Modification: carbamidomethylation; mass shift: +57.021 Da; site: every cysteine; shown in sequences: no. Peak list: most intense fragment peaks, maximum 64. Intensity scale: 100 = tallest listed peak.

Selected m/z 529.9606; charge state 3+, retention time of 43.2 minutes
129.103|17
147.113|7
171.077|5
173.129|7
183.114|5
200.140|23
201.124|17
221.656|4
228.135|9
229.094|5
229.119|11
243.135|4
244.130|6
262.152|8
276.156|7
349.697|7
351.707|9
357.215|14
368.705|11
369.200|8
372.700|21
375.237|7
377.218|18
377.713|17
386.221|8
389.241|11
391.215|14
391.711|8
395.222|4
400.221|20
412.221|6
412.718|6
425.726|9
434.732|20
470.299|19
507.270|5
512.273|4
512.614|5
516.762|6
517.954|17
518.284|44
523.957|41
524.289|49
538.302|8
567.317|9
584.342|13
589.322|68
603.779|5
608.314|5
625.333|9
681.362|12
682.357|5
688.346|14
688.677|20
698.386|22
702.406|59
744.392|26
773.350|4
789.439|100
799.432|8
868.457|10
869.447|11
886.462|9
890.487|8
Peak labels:
ion	m/z
y1	147.11
y2	276.16
y3	389.24
y4	518.28
y5	589.32
y6	702.41
y6^2+	351.71
y7	789.44
y7^2+	395.22
y8	890.49
b2	244.13
b3	357.22
b4	470.30
b5	584.34
b6	698.39
b6^2+	349.70
b7	799.43
b7^2+	400.22
b8	886.46
y1-18	129.10
y7-18^2+	386.22
b5-17	567.32
b6-17	681.36
b7-18^2+	391.22
b7-17^2+	391.71
b8-18	868.46
b8-17	869.45
b8-18^2+	434.73
p-18^3+	523.96
p-17^3+	524.29
internal-SL-28	173.13
internal-SL-18	183.11
internal-IN-28	200.14
internal-SL	201.12
internal-IN	228.14
internal-NN	229.09
internal-DI	229.12
internal-EL	243.14
Assignment: KDIINNTSLAELEK
Confidence: almost certain
Mods: none; Molecular formula: C68H118N18O25; Theoretical neutral mass: 1586.8516 Da; Error: +5.3 ppm; Backbone bonds with an ion: 12 of 13; From protein: Poly(A)-specific ribonuclease PARN (PARN, O95453); Species: Homo sapiens

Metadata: Organism: Homo sapiens. Fragmented by HCD.